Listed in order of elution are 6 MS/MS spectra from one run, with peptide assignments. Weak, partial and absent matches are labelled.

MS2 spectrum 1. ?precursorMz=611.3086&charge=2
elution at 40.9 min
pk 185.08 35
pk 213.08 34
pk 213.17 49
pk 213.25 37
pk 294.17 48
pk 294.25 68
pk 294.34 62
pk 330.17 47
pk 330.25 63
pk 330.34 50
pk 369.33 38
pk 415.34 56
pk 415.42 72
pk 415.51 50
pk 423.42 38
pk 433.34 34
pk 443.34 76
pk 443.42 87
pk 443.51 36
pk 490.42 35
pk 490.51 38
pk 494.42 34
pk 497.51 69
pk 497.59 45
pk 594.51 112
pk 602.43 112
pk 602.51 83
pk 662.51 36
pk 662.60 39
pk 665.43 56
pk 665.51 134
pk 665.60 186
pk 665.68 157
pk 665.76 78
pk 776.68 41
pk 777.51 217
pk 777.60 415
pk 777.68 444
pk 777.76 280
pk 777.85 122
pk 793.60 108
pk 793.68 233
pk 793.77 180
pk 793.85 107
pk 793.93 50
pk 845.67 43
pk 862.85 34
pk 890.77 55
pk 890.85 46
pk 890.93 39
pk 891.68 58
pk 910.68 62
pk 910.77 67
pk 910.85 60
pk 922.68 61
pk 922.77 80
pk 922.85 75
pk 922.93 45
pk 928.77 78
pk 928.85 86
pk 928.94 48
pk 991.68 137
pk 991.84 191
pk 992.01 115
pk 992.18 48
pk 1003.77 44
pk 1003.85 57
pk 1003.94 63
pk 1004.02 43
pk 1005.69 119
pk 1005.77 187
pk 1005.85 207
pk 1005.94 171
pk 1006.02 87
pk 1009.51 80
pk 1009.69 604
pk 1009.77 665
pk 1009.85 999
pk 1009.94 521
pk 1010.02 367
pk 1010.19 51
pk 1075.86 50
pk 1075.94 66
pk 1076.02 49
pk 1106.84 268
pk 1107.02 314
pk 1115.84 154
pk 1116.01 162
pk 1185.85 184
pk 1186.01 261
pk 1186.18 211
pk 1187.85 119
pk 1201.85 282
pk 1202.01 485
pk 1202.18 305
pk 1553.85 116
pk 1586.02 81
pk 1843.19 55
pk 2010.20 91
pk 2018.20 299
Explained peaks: 294.34: y2 +FK, 423.42: y3 +E, 494.42: y4 +A, 665.60: y6 +GN, 793.68: y7 +Q, 922.77: y8 +E, 1009.85: y9 +S, 928.85: b9, 1075.86: b10 +F, 776.68: y7-NH3, 991.68: y9-H2O, 910.77: b9-H2O, 602.43: prec-H2O^2
Ranked matches:
  VLSEQGNAEFK, leaning

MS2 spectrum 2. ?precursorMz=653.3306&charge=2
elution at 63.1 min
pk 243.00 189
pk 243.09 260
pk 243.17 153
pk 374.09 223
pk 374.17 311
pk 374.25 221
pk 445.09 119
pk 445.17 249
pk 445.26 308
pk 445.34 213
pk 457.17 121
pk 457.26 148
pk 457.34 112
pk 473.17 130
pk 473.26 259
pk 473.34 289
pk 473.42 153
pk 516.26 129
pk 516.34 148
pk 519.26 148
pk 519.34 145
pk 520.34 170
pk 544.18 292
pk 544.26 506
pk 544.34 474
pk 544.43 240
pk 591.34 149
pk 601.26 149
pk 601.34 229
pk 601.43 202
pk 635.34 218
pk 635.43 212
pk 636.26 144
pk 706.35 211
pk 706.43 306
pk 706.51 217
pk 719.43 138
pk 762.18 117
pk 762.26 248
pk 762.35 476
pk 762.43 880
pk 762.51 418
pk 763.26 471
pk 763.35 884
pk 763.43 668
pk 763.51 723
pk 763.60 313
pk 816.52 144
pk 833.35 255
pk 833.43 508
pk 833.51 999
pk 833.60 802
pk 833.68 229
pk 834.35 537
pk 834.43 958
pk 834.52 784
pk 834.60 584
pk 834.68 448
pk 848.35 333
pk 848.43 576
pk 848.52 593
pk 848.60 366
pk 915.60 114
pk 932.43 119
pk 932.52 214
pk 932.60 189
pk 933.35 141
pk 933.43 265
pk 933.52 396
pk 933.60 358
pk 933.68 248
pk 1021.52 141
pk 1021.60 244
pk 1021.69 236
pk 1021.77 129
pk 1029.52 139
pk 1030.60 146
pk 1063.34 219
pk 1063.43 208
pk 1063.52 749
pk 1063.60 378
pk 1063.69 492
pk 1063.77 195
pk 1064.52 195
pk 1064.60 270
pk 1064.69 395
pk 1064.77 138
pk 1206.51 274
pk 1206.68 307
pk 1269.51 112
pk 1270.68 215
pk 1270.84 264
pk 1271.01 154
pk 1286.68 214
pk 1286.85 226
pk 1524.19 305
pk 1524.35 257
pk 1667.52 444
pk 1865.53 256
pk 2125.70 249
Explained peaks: 520.34: y4, 591.34: y5 +A, 762.43: y7 +GN, 833.51: y8 +A, 932.52: y9 +V, 1063.52: y10 +M, 243.09: b2 +LE, 374.17: b3 +M, 473.34: b4 +V, 544.26: b5 +A, 601.34: b6 +G, 816.52: y8-NH3, 445.26: a4, 516.34: a5, 915.60: b9 or y9-NH3
Ranked matches:
  LEMVAGNAEIMK, fairly confident
Intensity explained: 18%

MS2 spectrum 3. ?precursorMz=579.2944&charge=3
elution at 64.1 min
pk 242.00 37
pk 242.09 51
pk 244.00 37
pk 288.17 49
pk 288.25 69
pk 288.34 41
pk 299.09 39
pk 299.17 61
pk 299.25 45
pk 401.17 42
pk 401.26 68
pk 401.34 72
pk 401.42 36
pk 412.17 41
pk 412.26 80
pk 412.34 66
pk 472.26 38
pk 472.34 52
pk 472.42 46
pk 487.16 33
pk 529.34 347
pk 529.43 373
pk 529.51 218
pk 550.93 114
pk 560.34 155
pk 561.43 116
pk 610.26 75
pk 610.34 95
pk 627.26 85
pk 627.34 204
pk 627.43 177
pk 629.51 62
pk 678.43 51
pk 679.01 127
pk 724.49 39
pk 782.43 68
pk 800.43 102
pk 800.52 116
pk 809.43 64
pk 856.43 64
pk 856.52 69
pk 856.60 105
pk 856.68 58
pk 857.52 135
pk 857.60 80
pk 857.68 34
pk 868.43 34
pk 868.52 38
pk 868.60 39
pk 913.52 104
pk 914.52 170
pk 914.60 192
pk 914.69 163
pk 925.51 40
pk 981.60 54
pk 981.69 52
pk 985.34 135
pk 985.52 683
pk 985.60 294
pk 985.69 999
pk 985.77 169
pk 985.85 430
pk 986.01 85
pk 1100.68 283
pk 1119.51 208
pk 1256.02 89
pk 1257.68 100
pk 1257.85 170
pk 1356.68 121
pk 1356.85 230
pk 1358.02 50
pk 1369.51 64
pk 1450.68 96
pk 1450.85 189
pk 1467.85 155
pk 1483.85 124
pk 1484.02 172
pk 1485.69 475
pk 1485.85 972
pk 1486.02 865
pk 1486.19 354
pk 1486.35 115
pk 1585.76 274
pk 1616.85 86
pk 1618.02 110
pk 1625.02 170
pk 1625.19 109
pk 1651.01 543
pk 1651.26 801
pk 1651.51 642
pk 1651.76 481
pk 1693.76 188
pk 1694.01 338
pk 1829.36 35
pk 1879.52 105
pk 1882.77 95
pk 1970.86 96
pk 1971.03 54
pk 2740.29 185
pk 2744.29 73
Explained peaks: none made
Ranked matches: unassigned

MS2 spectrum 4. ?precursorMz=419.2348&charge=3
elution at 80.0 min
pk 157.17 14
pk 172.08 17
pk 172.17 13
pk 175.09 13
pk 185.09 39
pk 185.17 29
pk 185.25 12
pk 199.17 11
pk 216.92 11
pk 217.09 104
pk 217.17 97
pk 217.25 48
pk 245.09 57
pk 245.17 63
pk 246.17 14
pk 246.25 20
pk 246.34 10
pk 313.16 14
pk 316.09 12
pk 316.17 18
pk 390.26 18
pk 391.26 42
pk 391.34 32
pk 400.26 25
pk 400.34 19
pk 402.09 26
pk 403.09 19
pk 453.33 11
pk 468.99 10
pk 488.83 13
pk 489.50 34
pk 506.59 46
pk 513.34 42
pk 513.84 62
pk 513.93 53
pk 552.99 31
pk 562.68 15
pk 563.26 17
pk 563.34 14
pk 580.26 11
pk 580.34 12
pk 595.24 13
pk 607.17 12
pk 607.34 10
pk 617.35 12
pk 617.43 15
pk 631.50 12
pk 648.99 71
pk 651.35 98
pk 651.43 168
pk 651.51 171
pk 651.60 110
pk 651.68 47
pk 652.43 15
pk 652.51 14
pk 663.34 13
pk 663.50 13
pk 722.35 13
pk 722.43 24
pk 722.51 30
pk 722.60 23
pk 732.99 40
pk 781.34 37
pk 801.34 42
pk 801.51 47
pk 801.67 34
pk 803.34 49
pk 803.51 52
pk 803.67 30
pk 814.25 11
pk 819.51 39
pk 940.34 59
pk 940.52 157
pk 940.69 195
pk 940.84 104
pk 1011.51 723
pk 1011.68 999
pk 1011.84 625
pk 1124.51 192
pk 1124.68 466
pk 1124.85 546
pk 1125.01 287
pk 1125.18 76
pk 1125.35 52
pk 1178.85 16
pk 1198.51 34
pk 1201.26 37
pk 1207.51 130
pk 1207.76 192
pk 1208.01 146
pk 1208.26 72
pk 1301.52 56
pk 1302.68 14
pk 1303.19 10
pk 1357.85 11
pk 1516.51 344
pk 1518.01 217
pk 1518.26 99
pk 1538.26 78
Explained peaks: none made
Ranked matches: no peptide assigned

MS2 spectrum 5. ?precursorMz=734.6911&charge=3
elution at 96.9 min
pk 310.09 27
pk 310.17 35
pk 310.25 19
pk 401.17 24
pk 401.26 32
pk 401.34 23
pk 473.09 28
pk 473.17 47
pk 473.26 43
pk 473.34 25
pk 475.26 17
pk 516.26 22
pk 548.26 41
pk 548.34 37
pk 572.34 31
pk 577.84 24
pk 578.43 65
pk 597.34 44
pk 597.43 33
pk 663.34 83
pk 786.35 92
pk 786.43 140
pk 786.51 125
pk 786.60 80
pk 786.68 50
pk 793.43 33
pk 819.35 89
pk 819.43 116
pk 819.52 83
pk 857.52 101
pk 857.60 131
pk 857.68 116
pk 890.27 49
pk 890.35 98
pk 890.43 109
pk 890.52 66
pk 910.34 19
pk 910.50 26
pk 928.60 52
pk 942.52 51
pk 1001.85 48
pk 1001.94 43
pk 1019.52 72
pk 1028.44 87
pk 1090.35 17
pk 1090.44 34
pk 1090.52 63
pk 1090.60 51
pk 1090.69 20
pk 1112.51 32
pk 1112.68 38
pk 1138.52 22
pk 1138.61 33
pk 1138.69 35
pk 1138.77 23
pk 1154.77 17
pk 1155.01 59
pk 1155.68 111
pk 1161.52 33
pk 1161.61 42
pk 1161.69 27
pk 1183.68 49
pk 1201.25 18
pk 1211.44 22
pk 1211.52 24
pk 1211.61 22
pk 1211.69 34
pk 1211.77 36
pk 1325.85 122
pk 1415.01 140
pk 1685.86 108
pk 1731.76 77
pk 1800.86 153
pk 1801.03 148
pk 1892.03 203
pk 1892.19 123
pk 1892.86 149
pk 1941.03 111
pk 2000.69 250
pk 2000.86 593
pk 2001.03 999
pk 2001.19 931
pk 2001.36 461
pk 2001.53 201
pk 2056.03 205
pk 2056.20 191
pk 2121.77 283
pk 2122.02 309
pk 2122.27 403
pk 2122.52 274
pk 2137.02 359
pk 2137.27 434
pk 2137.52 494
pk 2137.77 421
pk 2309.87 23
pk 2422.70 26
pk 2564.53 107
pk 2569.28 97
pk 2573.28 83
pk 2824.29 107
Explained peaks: 310.17: y2 +YK, 473.17: y3 +Y, 819.43: y5 +C[+57.0215]W, 890.43: y6 +A, 1019.52: y7 +E, 1090.52: y8 +A, 1161.61: y9 +A, 928.60: b9, 1112.68: b11 +IA, 1183.68: b12 +A, 2056.03: b18, 1028.44: b18^2, 572.34: y9-H2O^2, 1941.03: y17-H2O, 910.50: b9-H2O
Ranked matches:
  DKDGIQASIIAAEAC[+57.0215]WYYK, leaning

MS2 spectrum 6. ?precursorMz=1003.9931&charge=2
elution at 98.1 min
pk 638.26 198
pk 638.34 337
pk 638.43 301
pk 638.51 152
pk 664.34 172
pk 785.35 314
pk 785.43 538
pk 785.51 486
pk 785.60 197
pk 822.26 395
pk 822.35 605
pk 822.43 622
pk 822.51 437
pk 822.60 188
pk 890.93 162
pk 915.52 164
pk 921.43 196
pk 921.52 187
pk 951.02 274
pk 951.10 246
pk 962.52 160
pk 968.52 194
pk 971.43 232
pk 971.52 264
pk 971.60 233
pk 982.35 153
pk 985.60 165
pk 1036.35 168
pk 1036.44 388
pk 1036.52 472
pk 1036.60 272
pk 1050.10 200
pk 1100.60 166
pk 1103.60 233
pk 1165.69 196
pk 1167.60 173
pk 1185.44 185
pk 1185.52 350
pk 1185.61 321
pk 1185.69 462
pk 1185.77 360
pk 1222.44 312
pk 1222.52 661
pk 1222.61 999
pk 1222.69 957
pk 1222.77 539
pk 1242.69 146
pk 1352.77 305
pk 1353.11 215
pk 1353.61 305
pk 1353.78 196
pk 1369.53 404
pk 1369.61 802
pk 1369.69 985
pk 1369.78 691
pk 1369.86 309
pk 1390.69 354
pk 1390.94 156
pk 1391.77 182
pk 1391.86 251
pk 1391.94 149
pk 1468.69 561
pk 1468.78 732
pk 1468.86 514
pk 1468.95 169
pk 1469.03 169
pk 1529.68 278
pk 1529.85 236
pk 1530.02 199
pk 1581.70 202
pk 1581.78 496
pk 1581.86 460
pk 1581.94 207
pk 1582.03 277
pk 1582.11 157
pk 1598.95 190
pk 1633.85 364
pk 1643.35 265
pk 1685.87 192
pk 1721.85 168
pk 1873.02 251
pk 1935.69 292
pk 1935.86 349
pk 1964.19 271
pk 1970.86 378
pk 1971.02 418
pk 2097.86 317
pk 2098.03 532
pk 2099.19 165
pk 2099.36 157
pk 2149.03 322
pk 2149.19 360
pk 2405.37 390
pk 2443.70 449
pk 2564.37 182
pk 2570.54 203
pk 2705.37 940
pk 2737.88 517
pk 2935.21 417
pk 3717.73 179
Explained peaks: 664.34: y6, 822.43: y8 +GT, 921.43: y9 +V, 1036.52: y10 +D, 1165.69: y11 +E, 1222.61: y12 +G, 1369.69: y13 +F, 1468.78: y14 +V, 1581.78: y15 +I, 638.34: b6, 785.43: b7 +F, 971.52: b9 +GE, 1185.69: b11 +DV, 1242.69: b12 +G, 1529.68: b15 +TEG, 1685.87: b17 +GV, 1167.60: b11-H2O
Ranked matches:
  DPNVIVFGEDVGTEGGVFR, confident
Intensity explained: 22%

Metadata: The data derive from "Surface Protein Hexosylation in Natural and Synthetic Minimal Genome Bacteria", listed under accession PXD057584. The study covers Mycoplasmoides genitalium G37 and Mycoplasma mycoides subsp. capri str. GM12. Conditions of this sample: strain: JCVI-Syn3A; material: membrane-enriched cell fraction; genotype: synthetic minimal genome; medium: SP4 medium with 3 mg/mL maltose; time: stationary phase; extract: trypsin/Lys-C digest, C18 cleanup. enzyme=trypsin. Recorded on LTQ Orbitrap Velos Pro. MS2 resolution: low (0.5 m/z tolerance).